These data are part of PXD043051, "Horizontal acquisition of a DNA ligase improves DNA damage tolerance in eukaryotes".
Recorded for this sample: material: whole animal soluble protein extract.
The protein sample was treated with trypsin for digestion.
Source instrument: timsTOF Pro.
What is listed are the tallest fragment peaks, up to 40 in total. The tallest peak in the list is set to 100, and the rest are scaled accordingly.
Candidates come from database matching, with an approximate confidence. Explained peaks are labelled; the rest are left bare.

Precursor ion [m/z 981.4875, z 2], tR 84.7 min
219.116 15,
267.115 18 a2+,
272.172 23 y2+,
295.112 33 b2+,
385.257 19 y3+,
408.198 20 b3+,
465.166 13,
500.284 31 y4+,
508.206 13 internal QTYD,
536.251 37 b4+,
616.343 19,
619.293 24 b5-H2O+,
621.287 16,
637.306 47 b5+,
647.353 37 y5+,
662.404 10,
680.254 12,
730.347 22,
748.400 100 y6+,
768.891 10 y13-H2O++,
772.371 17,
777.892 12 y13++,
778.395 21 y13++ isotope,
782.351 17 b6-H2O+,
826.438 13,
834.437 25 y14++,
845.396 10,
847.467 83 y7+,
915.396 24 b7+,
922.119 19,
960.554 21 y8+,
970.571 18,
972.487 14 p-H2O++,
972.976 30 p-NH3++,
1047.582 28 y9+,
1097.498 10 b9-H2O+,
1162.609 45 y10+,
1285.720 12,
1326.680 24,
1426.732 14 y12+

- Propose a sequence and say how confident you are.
  YMIQTYDSIVTFDIPR - 99%

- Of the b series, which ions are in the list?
  b2, b3, b4, b5 and b7.

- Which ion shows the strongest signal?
  The ion y6+ accounts for m/z 748.400: the last 6 residues (TFDIPR), charge 1+.

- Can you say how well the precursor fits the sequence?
  Referenced to the computed m/z of 981.4875, the error is 0.0 ppm.

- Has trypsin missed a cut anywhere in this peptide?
  Zero.